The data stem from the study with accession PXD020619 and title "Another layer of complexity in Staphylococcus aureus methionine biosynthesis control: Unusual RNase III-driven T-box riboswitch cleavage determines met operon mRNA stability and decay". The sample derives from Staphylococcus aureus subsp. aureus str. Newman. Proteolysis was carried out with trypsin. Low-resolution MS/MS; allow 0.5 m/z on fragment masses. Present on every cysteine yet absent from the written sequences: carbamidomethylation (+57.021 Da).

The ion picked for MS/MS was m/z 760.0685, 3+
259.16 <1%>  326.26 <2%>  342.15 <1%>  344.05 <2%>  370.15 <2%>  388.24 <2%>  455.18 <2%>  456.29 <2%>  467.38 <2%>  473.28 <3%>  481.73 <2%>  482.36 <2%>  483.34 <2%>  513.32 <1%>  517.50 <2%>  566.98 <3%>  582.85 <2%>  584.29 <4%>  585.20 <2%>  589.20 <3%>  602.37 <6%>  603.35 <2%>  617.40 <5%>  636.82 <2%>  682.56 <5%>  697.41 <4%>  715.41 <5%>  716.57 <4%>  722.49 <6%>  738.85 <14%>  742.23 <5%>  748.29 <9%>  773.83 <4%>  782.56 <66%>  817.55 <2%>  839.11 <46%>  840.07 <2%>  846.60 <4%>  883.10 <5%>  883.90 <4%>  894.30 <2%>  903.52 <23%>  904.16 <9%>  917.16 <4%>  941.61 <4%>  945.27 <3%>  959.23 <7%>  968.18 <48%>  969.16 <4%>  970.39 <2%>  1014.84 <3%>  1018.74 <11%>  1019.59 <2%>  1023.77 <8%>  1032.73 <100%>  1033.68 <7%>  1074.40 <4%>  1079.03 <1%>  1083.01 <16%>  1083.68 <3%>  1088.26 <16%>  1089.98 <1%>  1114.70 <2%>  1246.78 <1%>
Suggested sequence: LTEEEISNETVAHLTEIITK(+8.01)
P(correct): 0.99
Molecular formula: C92[13C]6H164N22[15N]2O37
Precursor error: +0.2 ppm
Matched intensity: 68%
Bond coverage: 9 of 19
Protein: Uncharacterized protein (NWMN_0141, A0A0H3KA49)
Protein positions: 64-83
Taxon: Staphylococcus aureus
Precursor neutral mass: 2277.184 Da
Residues the ladder does not order: N8-E9, V11-K20
Fragment annotation:
259.16 <1%>[?]  326.26 <2%>[?]  342.15 <1%>[?]  344.05 <2%>[?]  370.15 <2%>[?]  388.24 <2%>[?]  455.18 <2%>[?]  456.29 <2%>[?]  467.38 <2%>[?]  473.28 <3%>[b4]  481.73 <2%>[?]  482.36 <2%>[?]  483.34 <2%>[?]  513.32 <1%>[?]  517.50 <2%>[?]  566.98 <3%>[y10^2+]  582.85 <2%>[?]  584.29 <4%>[b5-H2O]  585.20 <2%>[b5-H2O iso1]  589.20 <3%>[?]  602.37 <6%>[b5]  603.35 <2%>[b5 iso1]  617.40 <5%>[y11^2+]  636.82 <2%>[?]  682.56 <5%>[?]  697.41 <4%>[b6-H2O]  715.41 <5%>[b6]  716.57 <4%>[?]  722.49 <6%>[?]  738.85 <14%>[y13^2+]  742.23 <5%>[?]  748.29 <9%>[?]  773.83 <4%>[?]  782.56 <66%>[y14^2+]  817.55 <2%>[?]  839.11 <46%>[y15^2+]  840.07 <2%>[?]  846.60 <4%>[?]  883.10 <5%>[?]  883.90 <4%>[?]  894.30 <2%>[?]  903.52 <23%>[y16^2+]  904.16 <9%>[?]  917.16 <4%>[?]  941.61 <4%>[?]  945.27 <3%>[?]  959.23 <7%>[?]  968.18 <48%>[y17^2+]  969.16 <4%>[?]  970.39 <2%>[?]  1014.84 <3%>[?]  1018.74 <11%>[?]  1019.59 <2%>[?]  1023.77 <8%>[y18-H2O^2+]  1032.73 <100%>[y18^2+]  1033.68 <7%>[?]  1074.40 <4%>[?]  1079.03 <1%>[?]  1083.01 <16%>[y19^2+]  1083.68 <3%>[?]  1088.26 <16%>[?]  1089.98 <1%>[?]  1114.70 <2%>[?]  1246.78 <1%>[?]